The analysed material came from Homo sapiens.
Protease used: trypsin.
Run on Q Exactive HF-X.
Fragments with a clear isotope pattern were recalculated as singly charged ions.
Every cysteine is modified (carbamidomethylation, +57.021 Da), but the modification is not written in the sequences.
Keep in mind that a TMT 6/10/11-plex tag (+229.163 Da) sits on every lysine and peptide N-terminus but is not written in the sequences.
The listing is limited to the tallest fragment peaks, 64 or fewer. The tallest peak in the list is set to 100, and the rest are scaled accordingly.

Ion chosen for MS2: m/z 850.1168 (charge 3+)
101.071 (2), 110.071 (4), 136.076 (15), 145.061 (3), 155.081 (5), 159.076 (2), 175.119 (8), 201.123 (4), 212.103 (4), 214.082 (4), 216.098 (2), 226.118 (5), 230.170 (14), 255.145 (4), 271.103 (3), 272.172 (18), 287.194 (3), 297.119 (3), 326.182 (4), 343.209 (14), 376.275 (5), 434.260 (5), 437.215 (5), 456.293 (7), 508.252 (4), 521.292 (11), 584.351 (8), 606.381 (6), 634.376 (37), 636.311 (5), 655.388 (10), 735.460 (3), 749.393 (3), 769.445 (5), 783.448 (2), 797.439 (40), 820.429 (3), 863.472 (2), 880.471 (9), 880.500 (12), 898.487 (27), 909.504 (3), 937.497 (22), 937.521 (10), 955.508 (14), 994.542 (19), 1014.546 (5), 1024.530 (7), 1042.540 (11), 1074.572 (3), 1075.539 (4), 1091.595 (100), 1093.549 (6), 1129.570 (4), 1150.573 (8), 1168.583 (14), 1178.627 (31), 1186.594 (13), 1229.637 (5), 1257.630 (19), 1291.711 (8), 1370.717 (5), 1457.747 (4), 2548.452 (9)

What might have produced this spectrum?
GFSLYTGSSGALSPGGPQAQIAPR [0.99]

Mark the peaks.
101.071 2 immonium Q
110.071 4 ?
136.076 15 immonium Y
145.061 3 GS internal
155.081 5 PG internal
159.076 2 TG internal
175.119 8 y1
201.123 4 SL internal
212.103 4 PGG internal
214.082 4 ?
216.098 2 SGA internal
226.118 5 PQ internal
230.170 14 intact tag
255.145 4 y2-NH3
271.103 3 ?
272.172 18 y2
287.194 3 b1
297.119 3 ?
326.182 4 y3-NH3
343.209 14 y3
376.275 5 ?
434.260 5 b2
437.215 5 PGGPQ internal
456.293 7 y4
508.252 4 PGGPQA internal
521.292 11 b3
584.351 8 y5
606.381 6 a4
634.376 37 b4
636.311 5 ?
655.388 10 y6
735.460 3 ?
749.393 3 ?
769.445 5 a5
783.448 2 y7
797.439 40 b5
820.429 3 ?
863.472 2 y8-NH3
880.471 9 b6-H2O
880.500 12 y8
898.487 27 b6
909.504 3 ?
937.497 22 b7-H2O
937.521 10 y9
955.508 14 b7
994.542 19 y10
1014.546 5 a8
1024.530 7 b8-H2O
1042.540 11 b8
1074.572 3 y11-NH3
1075.539 4 ?
1091.595 100 y11
1093.549 6 ?
1129.570 4 b9
1150.573 8 ?
1168.583 14 b10-H2O
1178.627 31 y12
1186.594 13 b10
1229.637 5 a11
1257.630 19 b11
1291.711 8 y13
1370.717 5 b12
1457.747 4 b13
2548.452 9 ?

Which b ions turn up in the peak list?
b1, b2, b3, b4, b5, b6, b7, b8, b9, b10, b11, b12 and b13.

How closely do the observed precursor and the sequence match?
Error +0.1 ppm vs. calculated m/z 850.1168.

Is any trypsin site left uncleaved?
Zero missed sites.

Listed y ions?
y1, y2, y3, y4, y5, y6, y7, y8, y9, y10, y11, y12 and y13.